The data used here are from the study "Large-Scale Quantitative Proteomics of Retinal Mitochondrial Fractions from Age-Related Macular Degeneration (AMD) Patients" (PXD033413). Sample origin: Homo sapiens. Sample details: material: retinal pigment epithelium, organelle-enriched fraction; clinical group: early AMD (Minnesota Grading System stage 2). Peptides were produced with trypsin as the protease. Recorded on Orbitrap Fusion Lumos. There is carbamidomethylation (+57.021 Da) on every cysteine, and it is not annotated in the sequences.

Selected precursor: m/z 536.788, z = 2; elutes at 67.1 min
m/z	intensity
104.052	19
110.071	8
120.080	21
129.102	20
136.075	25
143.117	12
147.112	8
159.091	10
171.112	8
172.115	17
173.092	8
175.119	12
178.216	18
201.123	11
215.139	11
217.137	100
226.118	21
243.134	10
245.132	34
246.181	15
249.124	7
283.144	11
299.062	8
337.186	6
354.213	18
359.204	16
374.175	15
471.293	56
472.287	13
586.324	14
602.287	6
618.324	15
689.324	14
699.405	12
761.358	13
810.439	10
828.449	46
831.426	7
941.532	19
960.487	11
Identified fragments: imm M at 104.052; int LE-CO at 215.139; a(2) at 217.137; int PQ at 226.118; int LE at 243.134; b(2) at 245.132; y(2) at 246.181; int PQK at 354.213; b(3) at 374.175; y(4) at 471.293; y(5) at 586.324; b(5) at 602.287; y(6) at 699.405; y(7)-H2O at 810.439; y(7) at 828.449; y(8) at 941.532
Sequence: MLEIDPQKV
Certainty: 99%
Next best: none found
Modified residues: none | Elemental formula: C47H81N11O15S | Monoisotopic mass: 1071.5634 Da | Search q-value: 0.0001 | From protein: Acetyl-CoA acetyltransferase, mitochondrial (ACAT1, P24752) | Residues: 366-374 | Neutral mass: 1071.561 Da | Cleavage: one end was not made by the enzyme | Residues the ladder does not order: P6-Q7, K8-V9